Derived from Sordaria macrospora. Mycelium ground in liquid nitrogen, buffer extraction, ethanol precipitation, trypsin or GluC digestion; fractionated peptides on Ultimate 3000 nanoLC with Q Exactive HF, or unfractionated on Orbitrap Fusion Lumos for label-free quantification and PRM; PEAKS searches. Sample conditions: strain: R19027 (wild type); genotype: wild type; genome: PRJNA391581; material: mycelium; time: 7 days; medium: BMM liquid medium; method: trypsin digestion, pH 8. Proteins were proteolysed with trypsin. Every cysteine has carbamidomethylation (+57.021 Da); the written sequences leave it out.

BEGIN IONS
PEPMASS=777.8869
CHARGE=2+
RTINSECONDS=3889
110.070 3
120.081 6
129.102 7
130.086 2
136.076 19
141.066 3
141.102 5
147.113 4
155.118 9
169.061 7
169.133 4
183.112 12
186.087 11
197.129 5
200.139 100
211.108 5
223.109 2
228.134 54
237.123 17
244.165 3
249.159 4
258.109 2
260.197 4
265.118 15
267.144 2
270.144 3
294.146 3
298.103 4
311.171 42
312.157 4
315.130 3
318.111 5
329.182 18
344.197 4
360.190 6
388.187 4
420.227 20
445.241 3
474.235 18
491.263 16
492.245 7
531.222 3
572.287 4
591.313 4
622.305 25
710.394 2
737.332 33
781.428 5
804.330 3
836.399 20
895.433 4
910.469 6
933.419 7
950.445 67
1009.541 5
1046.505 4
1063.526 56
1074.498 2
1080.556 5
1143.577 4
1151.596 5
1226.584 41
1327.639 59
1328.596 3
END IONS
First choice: NITYINVDMACLK
Certainty: 99%
Modified residues: only the fixed ones
Chemical formula: C67H111N17O21S2
Monoisotopic mass: 1553.7582 Da
Cleavages seen: 11 of 12
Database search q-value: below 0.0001
Protein's organism: Sordaria macrospora
Order not shown by the fragments: N1-I2
Matched peaks: {"200.139": "a2", "950.445": "y8", "1327.639": "y11", "1063.526": "y9", "228.134": "b2", "311.171": "b3-H2O", "1226.584": "y10", "737.332": "y6", "622.305": "y5", "420.227": "y3", "836.399": "y7", "136.076": "immonium Y", "329.182": "b3", "474.235": "b4-H2O", "237.123": "int(TY-CO)", "491.263": "y4", "265.118": "int(TY)", "933.419": "y8-NH3", "129.102": "y1-H2O", "492.245": "b4", "211.108": "b2-NH3", "318.111": "int(DMA)", "1046.505": "b9-H2O", "147.113": "y1", "260.197": "y2", "312.157": "b3-NH3", "130.086": "y1-NH3"}